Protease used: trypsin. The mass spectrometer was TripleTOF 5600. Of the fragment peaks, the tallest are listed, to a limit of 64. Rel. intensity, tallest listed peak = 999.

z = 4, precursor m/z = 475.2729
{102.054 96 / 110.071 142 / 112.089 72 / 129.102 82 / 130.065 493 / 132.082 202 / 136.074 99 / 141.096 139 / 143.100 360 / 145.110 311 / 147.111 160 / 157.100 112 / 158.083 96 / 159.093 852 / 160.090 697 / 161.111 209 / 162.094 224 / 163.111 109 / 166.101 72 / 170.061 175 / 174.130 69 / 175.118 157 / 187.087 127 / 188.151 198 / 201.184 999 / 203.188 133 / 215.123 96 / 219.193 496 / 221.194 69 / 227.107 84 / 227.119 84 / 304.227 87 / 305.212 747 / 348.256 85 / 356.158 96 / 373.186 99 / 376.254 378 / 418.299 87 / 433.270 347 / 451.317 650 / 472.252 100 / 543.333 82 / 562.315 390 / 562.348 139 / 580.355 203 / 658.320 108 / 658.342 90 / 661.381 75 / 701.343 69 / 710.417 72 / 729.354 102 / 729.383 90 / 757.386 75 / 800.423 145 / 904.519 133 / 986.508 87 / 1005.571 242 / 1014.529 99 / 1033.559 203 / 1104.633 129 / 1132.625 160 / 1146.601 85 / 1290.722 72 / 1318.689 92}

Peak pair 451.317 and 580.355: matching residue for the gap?
The distance between the peaks is 129.038, which fits the residue mass of glutamate (E), 129.043.

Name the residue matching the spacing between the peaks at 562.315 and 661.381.
Gap of 99.066 observed, consistent with residue mass 99.068 for valine (V).

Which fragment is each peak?
102.054: imm. E
159.093: imm. W
305.212: tag ion
348.256: a1
373.186: SRE internal
376.254: b1
433.270: b2
451.317: y1
472.252: EVSR internal
562.315: b3
562.348: y2-18
580.355: y2
661.381: b4
904.519: b6
1033.559: b7
1104.633: a8
1132.625: b8
1318.689: b9

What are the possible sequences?
1. (itraq8)-AGEVSREVWEK(itraq8), probability 99%

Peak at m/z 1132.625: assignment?
mz=1132.625; ion=b8; description=the first 8 residues (AGEVSREV), charge 1+

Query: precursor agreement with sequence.
+5.6 ppm, based on a calculated m/z of 475.2702.